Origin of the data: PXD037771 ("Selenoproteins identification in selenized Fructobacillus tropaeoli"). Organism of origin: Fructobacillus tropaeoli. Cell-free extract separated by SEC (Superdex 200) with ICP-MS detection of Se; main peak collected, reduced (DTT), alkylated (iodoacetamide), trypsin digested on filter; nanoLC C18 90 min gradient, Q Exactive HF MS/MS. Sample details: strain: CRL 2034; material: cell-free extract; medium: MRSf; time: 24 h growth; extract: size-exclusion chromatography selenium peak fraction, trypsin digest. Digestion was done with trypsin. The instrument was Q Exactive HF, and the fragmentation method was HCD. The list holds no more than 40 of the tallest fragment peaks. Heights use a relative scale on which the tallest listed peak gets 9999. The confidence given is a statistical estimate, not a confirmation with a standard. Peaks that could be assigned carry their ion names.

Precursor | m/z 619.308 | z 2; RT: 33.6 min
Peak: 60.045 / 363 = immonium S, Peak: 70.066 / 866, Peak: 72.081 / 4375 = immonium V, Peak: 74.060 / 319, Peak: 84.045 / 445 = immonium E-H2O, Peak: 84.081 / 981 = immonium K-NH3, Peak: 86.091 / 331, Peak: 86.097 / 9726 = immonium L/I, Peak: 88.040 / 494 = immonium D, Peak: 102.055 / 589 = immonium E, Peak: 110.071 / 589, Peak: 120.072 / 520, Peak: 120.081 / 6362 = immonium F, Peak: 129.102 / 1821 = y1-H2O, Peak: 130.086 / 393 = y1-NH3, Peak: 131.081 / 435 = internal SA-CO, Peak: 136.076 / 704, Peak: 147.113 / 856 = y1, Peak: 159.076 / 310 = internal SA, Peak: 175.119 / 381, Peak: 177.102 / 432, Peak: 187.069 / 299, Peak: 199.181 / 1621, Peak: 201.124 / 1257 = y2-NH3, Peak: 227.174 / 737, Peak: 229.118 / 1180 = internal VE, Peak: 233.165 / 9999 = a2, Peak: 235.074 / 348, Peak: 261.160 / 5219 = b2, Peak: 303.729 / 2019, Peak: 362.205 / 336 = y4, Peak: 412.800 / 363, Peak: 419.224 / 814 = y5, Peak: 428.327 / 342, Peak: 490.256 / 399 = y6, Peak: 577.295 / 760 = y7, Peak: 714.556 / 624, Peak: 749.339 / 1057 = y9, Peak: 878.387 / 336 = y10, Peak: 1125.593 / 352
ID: FIVEGDSAGGSAK
Certainty: 75%
Runners-up: FLVEGDSAGGSAK (20%)
Mass alone cannot separate the I and L versions.